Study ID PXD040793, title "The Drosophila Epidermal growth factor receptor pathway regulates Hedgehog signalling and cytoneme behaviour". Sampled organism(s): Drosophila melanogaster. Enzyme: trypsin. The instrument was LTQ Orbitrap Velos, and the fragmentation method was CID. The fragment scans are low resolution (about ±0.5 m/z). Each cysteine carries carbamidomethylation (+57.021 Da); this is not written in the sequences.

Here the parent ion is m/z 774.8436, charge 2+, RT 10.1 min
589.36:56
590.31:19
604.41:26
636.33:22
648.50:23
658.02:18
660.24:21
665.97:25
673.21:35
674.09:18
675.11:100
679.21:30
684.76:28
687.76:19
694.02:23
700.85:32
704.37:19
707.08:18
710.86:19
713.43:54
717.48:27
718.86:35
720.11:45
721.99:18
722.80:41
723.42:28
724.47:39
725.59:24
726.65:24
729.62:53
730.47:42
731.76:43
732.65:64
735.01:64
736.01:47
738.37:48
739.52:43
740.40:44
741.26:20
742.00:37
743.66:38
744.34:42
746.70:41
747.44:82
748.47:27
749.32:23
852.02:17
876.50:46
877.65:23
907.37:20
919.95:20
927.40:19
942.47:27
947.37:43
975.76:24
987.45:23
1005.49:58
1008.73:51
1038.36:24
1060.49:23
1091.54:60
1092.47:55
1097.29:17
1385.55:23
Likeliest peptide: AEQEGSAESAAQQDK
P(correct): 0.99
Not ruled out: -
Modifications: none
Precursor error: +1.7 ppm
Cleavages seen: 6 of 14
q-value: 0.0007
From protein: Cytochrome P450 9c1 (Cyp9c1, Q9W130)
Residues: 287-301
Organism: Drosophila melanogaster
Stretches of unproven order: A1-E2, Q3-E4, G5-S6, S9-A10, A11-K15
Annotation:
589.36:56 y5
590.31:19 y5 isotope
604.41:26 none
636.33:22 none
648.50:23 none
658.02:18 none
660.24:21 none
665.97:25 none
673.21:35 none
674.09:18 none
675.11:100 y13 2+
679.21:30 none
684.76:28 none
687.76:19 none
694.02:23 none
700.85:32 none
704.37:19 none
707.08:18 none
710.86:19 none
713.43:54 none
717.48:27 none
718.86:35 none
720.11:45 none
721.99:18 none
722.80:41 none
723.42:28 none
724.47:39 none
725.59:24 none
726.65:24 none
729.62:53 none
730.47:42 none
731.76:43 none
732.65:64 none
735.01:64 none
736.01:47 none
738.37:48 none
739.52:43 none
740.40:44 none
741.26:20 none
742.00:37 none
743.66:38 none
744.34:42 none
746.70:41 none
747.44:82 y7
748.47:27 y7 isotope
749.32:23 none
852.02:17 none
876.50:46 y8
877.65:23 y8 isotope
907.37:20 none
919.95:20 none
927.40:19 none
942.47:27 b10-H2O
947.37:43 y9
975.76:24 none
987.45:23 none
1005.49:58 none
1008.73:51 none
1038.36:24 none
1060.49:23 none
1091.54:60 y11
1092.47:55 none
1097.29:17 none
1385.55:23 b14-NH3